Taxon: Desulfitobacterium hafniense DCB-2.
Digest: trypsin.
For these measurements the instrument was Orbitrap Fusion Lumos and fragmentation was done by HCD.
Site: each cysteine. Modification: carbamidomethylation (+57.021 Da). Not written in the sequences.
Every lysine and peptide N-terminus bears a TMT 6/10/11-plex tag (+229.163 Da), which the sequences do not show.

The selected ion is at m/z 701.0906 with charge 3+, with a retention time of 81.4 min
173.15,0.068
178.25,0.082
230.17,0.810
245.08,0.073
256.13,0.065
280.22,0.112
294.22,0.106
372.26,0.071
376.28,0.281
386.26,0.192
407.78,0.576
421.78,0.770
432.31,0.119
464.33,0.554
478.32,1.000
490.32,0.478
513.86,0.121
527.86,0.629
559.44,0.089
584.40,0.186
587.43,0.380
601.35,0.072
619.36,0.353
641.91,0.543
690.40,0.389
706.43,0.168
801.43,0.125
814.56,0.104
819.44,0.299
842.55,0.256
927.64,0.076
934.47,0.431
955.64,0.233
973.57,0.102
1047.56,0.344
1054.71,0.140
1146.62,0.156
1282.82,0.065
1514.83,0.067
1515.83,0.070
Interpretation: KPSAIVLDEAENK
Conf.: 0.99
Theoretical neutral mass: 2100.2399 Da | Intensity explained: 83% | Taxon: Desulfitobacterium hafniense | Precursor neutral mass: 2100.250 Da | Stretches of unproven order: P2-S3
Ion assignments: 230.17 -> cleaved tag | 245.08 -> int. DE | 256.13 -> int. PSA | 294.22 -> b_1 2+ | 376.28 -> y_1 | 386.26 -> b_3 2+ | 421.78 -> b_4 2+ | 478.32 -> b_5 2+ | 490.32 -> y_2 | 527.86 -> b_6 2+ | 559.44 -> a_1 | 584.40 -> b_7 2+ | 587.43 -> b_1 | 601.35 -> y_3-H2O | 619.36 -> y_3 | 641.91 -> b_8 2+ | 690.40 -> y_4 | 706.43 -> b_9 2+ | 801.43 -> y_5-H2O | 814.56 -> a_4 | 819.44 -> y_5 | 842.55 -> b_4 | 927.64 -> a_5 | 934.47 -> y_6 | 955.64 -> b_5 | 1047.56 -> y_7 | 1054.71 -> b_6 | 1146.62 -> y_8 | 1282.82 -> b_8 | 1514.83 -> y_12 | 1515.83 -> y_12 13C